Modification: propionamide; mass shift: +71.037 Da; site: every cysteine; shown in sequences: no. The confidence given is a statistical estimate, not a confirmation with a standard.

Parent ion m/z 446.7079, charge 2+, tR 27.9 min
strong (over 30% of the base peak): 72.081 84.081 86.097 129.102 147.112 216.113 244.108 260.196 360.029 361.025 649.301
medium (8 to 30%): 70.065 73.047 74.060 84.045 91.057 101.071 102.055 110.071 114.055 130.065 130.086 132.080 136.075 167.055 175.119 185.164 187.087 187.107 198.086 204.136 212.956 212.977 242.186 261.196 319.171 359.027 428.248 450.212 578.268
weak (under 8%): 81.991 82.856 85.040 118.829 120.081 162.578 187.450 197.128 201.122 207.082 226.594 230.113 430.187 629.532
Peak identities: 649.301 y6, 244.108 b2, 216.113 a2, 450.212 y4, 578.268 y5, 319.171 y3, 101.071 immonium Q, 84.045 immonium Q-17, 175.119 y1
Best candidate: GWAQMGSR
Conf.: 0.99
Precursor error: -1.0 ppm; Explained intensity: 17%; Cleavages seen: 5 of 7; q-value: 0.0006; Protein: Shiftless antiviral inhibitor of ribosomal frameshifting protein homolog (SHFL, Q32L09); Protein positions: 164-171; Neutral mass: 891.401 Da; Residues whose order the peaks leave open: G1-W2, G6-S7

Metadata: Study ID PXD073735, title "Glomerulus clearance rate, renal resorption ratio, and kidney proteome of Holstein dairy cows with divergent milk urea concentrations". This one is from Bos taurus. The study asks why Holstein dairy cows with high milk urea concentrations have lower renal clearance of urea, uric acid and creatinine. It compares renal clearance and the kidney cortex and medulla proteome of 9 high-milk-urea cows with 9 low-milk-urea cows kept on the same diet. Recorded for this sample: strain: German Holstein; material: kidney cortex and medulla; medium: total mixed ration, 15% crude protein. Protein digestion was performed with trypsin. Measurements were performed with Q Exactive HF as the instrument.